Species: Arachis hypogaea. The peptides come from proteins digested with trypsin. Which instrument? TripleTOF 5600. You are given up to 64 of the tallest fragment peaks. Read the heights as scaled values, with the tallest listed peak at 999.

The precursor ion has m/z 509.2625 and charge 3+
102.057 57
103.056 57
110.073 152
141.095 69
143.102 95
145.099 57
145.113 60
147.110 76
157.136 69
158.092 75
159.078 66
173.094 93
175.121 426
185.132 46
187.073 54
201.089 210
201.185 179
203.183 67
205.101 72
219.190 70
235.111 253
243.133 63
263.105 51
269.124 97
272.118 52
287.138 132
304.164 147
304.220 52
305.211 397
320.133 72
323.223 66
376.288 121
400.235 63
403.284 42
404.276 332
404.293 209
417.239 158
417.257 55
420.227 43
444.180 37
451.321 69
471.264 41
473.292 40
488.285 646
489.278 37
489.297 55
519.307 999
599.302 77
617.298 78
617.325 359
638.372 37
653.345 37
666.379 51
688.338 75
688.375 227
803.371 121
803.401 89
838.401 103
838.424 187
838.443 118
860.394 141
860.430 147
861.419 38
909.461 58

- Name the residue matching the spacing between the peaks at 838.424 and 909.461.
  The spacing comes out at 71.037. That corresponds to alanine (A), residue mass 71.037.

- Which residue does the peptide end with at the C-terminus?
  Residue: arginine (R).

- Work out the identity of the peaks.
  - 519.307: b2
- 488.285: y4
- 175.121: y1
- 305.211: whole tag
- 617.325: y5
- 404.276: b1
- 688.375: y6
- 838.424: b5
- 417.239: y3
- 304.164: y2
- 860.394: y8
- 287.138: y2-NH3
- 376.288: a1
- 803.401: y7
- 158.092: y1-NH3
- 159.078: DA-CO internal
- 243.133: LE internal
- 909.461: b6
- 187.073: DA internal
- 263.105: DF internal
- 666.379: b3
- 471.264: y4-NH3
- 638.372: a3

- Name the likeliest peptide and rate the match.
  (+304.21)-VDFGDAEALER
Assignment confidence: 99%

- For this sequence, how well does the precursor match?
  With a calculated m/z of 509.2648, the error comes to -4.6 ppm.

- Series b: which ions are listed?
  b1, b2, b3, b5 and b6.

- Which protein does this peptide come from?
  Ornithine aminotransferase (Ahy_A03g010236, A0A445DM37), residues 201 to 211 (not unique: other genes encoding it, 1).